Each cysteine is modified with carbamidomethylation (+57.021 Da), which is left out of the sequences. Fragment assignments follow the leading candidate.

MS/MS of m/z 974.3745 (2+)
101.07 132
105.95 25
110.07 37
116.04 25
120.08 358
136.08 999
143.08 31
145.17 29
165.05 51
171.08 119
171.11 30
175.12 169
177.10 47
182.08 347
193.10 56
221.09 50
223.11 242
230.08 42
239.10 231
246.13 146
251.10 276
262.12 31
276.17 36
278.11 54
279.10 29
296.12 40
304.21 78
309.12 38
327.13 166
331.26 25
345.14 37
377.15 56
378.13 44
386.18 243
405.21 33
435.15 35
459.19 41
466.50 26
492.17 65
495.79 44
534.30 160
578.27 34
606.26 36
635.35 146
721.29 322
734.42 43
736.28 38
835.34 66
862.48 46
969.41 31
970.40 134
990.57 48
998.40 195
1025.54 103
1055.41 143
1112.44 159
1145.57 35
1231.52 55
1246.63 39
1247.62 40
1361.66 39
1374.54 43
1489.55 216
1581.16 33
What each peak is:
- y1 +Y, 182.08
- y2 +G, 239.10
- y3 +G, 296.12
- y4 +Y, 459.19
- b4, 386.18
- b6 +GY, 606.26
- b7 +D, 721.29
- b9 +GG, 835.34
- b10 +Y, 998.40
- b11 +G, 1055.41
- b12 +G, 1112.44
- b14 +FD, 1374.54
- b15 +D, 1489.55
- y2-18, 221.09
- y3-18, 278.11
- b15-18^2, 736.28
- a6, 578.27
- a10, 970.40
- GGD internal, 230.08
- YD-28 internal, 251.10
- GGF internal, 262.12
- YD internal, 279.10
- GGFD internal, 377.15
- FDD internal, 378.13
- GFDD internal, 435.15
- F immonium, 120.08
- Y immonium, 136.08
Proposed peptides:
* RGGDGYDGGYGGFDDYGGY	0.99
Formula: C85H106N22O32 | Calculated mass: 1946.7343 Da | Precursor error: +0.1 ppm | Share of listed intensity explained: 63% | Bond coverage: 12 of 18 | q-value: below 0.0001 | From protein: Heterogeneous nuclear ribonucleoprotein H3 (HNRNPH3, P31942) | Species: Homo sapiens | Specificity: one end was not made by the enzyme | Residues the ladder does not order: R1-D4, G5-Y6, F13-D14

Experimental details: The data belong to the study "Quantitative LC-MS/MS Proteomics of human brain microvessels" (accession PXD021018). Source organism: Homo sapiens. The sample: material: brain microvessels; extract: tryptic peptides (FASP). Digested with trypsin. Instrument = Q Exactive HF; fragmentation = HCD.